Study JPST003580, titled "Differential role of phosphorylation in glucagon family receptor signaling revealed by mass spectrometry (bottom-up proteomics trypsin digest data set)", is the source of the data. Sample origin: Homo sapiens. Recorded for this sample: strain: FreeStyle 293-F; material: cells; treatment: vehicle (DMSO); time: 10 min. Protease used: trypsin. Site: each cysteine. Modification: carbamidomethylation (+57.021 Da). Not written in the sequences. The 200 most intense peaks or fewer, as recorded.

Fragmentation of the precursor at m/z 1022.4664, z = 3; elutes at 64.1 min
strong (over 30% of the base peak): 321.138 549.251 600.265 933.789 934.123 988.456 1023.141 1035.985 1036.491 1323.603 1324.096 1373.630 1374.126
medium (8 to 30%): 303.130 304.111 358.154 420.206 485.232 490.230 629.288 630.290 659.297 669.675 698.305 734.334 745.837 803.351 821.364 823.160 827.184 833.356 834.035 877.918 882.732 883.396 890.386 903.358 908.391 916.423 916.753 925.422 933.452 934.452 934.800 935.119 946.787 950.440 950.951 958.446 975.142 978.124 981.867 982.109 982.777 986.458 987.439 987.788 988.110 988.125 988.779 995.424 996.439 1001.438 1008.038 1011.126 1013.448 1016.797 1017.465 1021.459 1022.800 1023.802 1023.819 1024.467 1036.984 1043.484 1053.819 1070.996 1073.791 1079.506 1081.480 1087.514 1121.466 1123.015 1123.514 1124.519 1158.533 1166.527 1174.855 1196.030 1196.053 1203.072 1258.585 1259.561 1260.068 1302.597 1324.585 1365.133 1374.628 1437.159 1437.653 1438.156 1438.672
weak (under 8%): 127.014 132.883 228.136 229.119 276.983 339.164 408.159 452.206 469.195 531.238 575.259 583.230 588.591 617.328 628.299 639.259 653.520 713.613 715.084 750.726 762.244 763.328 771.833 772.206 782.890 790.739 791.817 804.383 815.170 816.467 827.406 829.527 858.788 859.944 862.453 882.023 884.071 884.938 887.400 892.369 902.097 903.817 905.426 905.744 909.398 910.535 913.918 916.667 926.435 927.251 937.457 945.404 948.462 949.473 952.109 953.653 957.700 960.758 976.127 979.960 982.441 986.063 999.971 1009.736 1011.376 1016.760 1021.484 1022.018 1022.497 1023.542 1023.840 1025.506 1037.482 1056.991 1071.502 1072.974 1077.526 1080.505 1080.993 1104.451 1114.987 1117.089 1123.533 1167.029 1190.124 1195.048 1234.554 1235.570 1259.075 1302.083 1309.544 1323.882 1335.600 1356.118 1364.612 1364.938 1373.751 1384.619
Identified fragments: 321.138 is y3 | 420.206 is y4 | 549.251 is y5 | 734.334 is y7 | 821.364 is y8 | 908.391 is y9 | 995.424 is y10 | 916.423 is y17++ | 1087.514 is y20++ | 229.119 is b2 | 358.154 is b3 | 600.265 is b5 | 763.328 is b6 | 892.369 is b7 | 1121.466 is b9 | 1234.554 is b10 | 1335.600 is b11 | 986.458 is b16++ | 1035.985 is b17++ | 1079.506 is b18++ | 1123.015 is b19++ | 1166.527 is b20++ | 1195.048 is b21++ | 1323.603 is b23++ | 1437.159 is b25++ | 303.130 is y3-H2O | 304.111 is y3-NH3 | 531.238 is y5-H2O | 659.297 is y6-H2O | 803.351 is y8-H2O | 890.386 is y9-H2O | 583.230 is b5-NH3 | 1104.451 is b9-NH3 | 1070.996 is b18-NH3++ | 1364.612 is b24-NH3++ | 1016.797 is p-NH3+++ | 228.136 is internal-VQ | 909.398 is y9 isotope | 1036.491 is b17++ isotope | 1071.502 is b18-NH3++ isotope | 1123.514 is b19++ isotope | 1167.029 is b20++ isotope | 1324.096 is b23++ isotope | 1437.653 is b25++ isotope | 1438.156 is b25++ 2nd isotope
Peptide matches:
- DIENQYETQITQIEHEVSSSGQEVQSS, confident
Calculated monoisotopic mass: 3064.3745 Da
Precursor mass error: +0.9 ppm
Bond coverage: 18 of 26
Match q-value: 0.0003
From protein: Keratin, type I cytoskeletal 9 (KRT9, P35527)
Location: 340-366
Organism: Homo sapiens
Order not shown by the fragments: D1-I2, N4-Q5, T8-Q9, Q12-E16